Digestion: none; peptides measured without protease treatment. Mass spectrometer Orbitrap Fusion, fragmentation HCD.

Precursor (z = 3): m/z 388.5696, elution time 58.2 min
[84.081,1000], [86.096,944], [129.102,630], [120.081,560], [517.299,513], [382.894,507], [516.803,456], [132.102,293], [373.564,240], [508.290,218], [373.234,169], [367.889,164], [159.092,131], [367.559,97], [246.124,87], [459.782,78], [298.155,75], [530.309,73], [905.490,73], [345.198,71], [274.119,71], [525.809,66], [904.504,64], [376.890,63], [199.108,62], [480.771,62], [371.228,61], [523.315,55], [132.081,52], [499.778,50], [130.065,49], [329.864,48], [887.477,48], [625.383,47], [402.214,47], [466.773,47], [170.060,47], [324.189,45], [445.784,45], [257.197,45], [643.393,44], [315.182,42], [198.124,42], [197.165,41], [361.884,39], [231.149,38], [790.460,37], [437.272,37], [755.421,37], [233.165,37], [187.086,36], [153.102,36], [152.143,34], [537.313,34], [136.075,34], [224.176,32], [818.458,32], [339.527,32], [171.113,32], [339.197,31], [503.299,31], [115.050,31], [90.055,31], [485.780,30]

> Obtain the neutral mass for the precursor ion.
1162.687 Da, which is the difference m/z − 1.00728 multiplied by 3.

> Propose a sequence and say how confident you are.
1. KSWKKIFNL (prob. 90%)

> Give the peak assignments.
84.08 -> immonium K-NH3, 86.10 -> immonium L/I, 120.08 -> immonium F, 132.10 -> y1, 159.09 -> immonium W, 198.12 -> b2-H2O, 199.11 -> b2-NH3, 246.12 -> int SW-CO, 257.20 -> int KK, 274.12 -> int SW, 315.18 -> int WK, 373.23 -> y6-NH3(2+), 382.89 -> prec-NH3(3+), 402.21 -> b3, 459.78 -> b7(2+), 503.30 -> int KIFN, 508.29 -> b8-NH3(2+), 516.80 -> b8(2+), 530.31 -> b4